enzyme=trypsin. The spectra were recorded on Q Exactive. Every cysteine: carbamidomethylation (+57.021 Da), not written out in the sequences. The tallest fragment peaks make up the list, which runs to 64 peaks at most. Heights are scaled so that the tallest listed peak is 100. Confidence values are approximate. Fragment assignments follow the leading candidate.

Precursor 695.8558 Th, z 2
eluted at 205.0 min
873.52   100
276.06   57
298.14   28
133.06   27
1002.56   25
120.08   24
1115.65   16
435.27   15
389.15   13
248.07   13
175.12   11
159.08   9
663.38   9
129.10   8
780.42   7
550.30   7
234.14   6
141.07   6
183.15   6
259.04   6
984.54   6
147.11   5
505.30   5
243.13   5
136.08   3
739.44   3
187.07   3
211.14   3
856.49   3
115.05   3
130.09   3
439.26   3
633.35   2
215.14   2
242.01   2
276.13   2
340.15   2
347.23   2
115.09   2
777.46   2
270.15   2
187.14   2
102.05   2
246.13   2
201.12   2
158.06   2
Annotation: 175.12 [y1]; 435.27 [y3]; 550.30 [y4]; 663.38 [y5]; 873.52 [y7]; 1002.56 [y8]; 1115.65 [y9]; 276.06 [b2]; 389.15 [b3]; 856.49 [y7-17]; 984.54 [y8-18]; 248.07 [a2]; 183.15 [internal PL-28]; 211.14 [internal PL]; 215.14 [internal LE-28]; 243.13 [internal LE]; 439.26 [internal PLLD]; 102.05 [imm. E]; 120.08 [imm. F]
Peptide: DCLEPLLDFLR
Posterior probability: 0.99
Modified residues: only the fixed ones
Monoisotopic mass: 1389.6962 Da
Precursor error: +0.6 ppm
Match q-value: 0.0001
Order not shown by the fragments: D1-C2, P5-L6, F9-L10